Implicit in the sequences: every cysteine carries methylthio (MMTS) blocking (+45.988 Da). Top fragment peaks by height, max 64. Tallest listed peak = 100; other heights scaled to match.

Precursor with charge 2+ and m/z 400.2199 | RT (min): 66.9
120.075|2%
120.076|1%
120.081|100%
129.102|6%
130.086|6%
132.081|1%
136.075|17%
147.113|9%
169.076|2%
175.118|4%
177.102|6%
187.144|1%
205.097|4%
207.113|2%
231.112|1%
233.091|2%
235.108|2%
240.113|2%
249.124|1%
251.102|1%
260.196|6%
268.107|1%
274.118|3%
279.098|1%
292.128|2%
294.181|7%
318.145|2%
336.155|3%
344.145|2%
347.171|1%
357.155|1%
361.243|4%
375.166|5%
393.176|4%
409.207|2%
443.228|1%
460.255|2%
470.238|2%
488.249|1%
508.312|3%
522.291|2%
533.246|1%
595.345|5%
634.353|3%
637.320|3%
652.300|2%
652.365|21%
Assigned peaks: 120.08 immonium F, 129.10 y1-H2O, 130.09 y1-NH3, 147.11 y1, 177.10 a2, 205.10 b2, 207.11 int. SF-CO, 231.11 int. FT-H2O, 235.11 int. SF, 249.12 int. FT, 260.20 y2, 274.12 b3-H2O, 292.13 b3, 318.15 int. SFT-H2O, 336.16 int. SFT, 361.24 y3, 393.18 int. GSFT, 508.31 y4, 595.35 y5, 634.35 y6-H2O, 652.37 y6
Shortlist:
* FGSFTLK (prob. 0.99)
Calculated mass: 798.4276 Da
Share of listed intensity explained: 74%
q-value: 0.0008
Organism: Marchantia polymorpha
Stretches of unproven order: none

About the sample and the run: Species sampled: Marchantia polymorpha. Protease: trypsin. Note that the data were acquired on Orbitrap Exploris 480 with HCD fragmentation.